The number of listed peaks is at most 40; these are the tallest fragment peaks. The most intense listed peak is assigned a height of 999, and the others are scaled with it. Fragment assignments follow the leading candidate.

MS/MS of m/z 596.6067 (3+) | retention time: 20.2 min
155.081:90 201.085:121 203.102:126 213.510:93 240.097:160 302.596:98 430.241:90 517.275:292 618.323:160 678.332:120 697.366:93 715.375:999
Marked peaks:
ion	m/z
y4+	430.241
y5+	517.275
y6+	618.323
y7+	715.375
y7-H2O+	697.366
a2+	203.102
internal AE	201.085
Proposed sequence: TEQEEQAEQPTSSAPR (very likely)
PTMs: none; Elemental formula: C71H114N22O32; Precursor error: +0.7 ppm; Intensity explained: 77%; Backbone bonds with an ion: 4 of 15; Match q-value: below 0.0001; Source protein: Response regulator (NMQ05_09030, A0ACD4BCA7); Residues: 2-17; Precursor neutral mass: 1786.798 Da; Order not fixed by the main ion series: T1-Q9, S13-R16

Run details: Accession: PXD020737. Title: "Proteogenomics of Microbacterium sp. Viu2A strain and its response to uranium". Species: Microbacterium sp. Sample conditions: strain: Viu2A. The digesting enzyme was trypsin. Instrument of acquisition: Q Exactive HF.